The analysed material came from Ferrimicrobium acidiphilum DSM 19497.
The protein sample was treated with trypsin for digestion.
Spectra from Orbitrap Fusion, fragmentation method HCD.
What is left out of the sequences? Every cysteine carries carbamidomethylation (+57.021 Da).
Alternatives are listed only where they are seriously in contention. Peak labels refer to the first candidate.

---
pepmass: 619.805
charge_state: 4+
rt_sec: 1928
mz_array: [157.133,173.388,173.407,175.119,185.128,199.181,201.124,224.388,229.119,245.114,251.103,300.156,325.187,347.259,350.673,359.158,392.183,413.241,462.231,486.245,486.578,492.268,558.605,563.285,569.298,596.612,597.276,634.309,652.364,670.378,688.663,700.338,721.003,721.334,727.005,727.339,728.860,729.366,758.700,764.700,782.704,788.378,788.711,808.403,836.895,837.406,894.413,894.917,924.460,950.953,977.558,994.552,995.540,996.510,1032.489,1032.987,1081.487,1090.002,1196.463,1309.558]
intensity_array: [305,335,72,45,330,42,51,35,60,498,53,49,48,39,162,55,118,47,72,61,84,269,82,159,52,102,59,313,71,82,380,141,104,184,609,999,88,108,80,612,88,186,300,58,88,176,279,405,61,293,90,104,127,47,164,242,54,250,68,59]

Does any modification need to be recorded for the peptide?
Negative.

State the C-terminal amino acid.
Arginine (R)

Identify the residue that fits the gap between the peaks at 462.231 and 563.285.
Observed 101.054, residue mass 101.048, matched to threonine (T).

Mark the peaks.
[(175.119, "y1"), (462.231, "y4"), (563.285, "y5"), (700.338, "y6"), (350.673, "y6^2"), (492.268, "y9^2"), (728.860, "y13^2"), (486.245, "y13^3"), (836.895, "y15^2"), (894.413, "y16^2"), (596.612, "y16^3"), (950.953, "y17^2"), (634.309, "y17^3"), (1032.489, "y18^2"), (688.663, "y18^3"), (1090.002, "y19^2"), (727.005, "y19^3"), (764.700, "y20^3"), (788.378, "y21^3"), (185.128, "b2"), (413.241, "b4"), (1081.487, "y19-NH3^2"), (157.133, "a2"), (201.124, "int. ID-CO"), (229.119, "int. ID"), (300.156, "int. AID"), (392.183, "int. IDY"), (486.578, "y13^3 13C"), (727.339, "y19^3 13C"), (729.366, "y13^2 13C"), (788.711, "y21^3 13C"), (894.917, "y16^2 13C"), (1032.987, "y18^2 13C")]

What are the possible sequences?
LAIDYLDTDSRDDLGIHTTGER - confident, 99%

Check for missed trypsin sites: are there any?
After R11; 1 in total.

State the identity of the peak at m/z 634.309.
m/z 634.309 is labelled y17^3, which refers to the last 17 residues (LDTDSRDDLGIHTTGER), charge 3+.

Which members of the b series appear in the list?
b2 and b4.